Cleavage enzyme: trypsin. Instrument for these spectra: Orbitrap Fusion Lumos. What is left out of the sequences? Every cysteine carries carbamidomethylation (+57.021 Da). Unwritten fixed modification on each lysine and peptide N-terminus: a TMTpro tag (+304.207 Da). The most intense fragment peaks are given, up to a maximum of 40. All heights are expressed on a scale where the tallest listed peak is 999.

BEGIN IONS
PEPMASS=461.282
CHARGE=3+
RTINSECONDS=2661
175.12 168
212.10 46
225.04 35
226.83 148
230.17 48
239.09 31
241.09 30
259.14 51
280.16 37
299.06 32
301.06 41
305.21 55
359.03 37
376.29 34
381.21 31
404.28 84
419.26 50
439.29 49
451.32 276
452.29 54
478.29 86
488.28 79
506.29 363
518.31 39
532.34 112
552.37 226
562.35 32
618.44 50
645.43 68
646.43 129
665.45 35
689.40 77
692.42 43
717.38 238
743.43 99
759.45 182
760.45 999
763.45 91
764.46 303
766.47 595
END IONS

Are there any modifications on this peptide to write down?
No.

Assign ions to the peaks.
  451.32 y1 +K
  552.37 y2 +T
  665.45 y3 +L
  419.26 b2 +GG
  506.29 b3 +S
  717.38 b5 +PN
  488.28 b3-18
  478.29 a3
  305.21 intact tag

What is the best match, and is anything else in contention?
GGSPNLTK - near certain, 98%

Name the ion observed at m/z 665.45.
The peak at m/z 665.45 is the ion y3, which here means the last 3 residues (LTK), charge 1+.

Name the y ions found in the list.
y1, y2 and y3.

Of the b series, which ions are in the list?
b2, b3 and b5.

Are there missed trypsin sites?
The peptide contains none.